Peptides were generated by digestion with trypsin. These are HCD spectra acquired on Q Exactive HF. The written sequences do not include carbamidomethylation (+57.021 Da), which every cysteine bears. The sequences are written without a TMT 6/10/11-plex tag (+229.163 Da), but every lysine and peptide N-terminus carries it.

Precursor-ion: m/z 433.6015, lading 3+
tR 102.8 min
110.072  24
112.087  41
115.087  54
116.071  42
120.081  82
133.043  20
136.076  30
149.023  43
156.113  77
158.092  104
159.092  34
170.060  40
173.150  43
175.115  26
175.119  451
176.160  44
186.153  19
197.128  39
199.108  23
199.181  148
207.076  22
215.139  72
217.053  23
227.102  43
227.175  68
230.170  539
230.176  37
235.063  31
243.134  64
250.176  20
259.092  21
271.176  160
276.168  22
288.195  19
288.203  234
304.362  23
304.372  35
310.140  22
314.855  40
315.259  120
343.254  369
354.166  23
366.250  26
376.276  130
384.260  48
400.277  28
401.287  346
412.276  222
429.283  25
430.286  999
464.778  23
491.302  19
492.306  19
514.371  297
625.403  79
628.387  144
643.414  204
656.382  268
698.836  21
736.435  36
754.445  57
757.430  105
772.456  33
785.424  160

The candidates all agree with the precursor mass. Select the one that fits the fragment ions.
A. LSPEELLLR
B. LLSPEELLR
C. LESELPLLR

A, LSPEELLLR. The matched b and y ions number 10 for A, 4 for B and 4 for C.

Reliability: confident
Interpreted peaks: {"b_2": 430.286, "whole tag": 230.170, "y_1": 175.119, "b_1": 343.254, "y_3": 401.287, "y_4": 514.371, "b_4": 656.382, "y_2": 288.203, "b_2-H2O": 412.276, "y_5": 643.414, "y_2-NH3": 271.176, "b_5": 785.424, "LL-CO internal": 199.181, "a_4": 628.387, "a_1": 315.259, "a_5": 757.430, "y_1-NH3": 158.092, "y_5-H2O": 625.403, "EL-CO internal": 215.139, "LL internal": 227.175, "EL internal": 243.134, "y_6-H2O": 754.445, "y_3-NH3": 384.260, "PE internal": 227.102, "immonium R-NH3": 112.087, "y_6": 772.456, "PE-CO internal": 199.108, "EE internal": 259.092}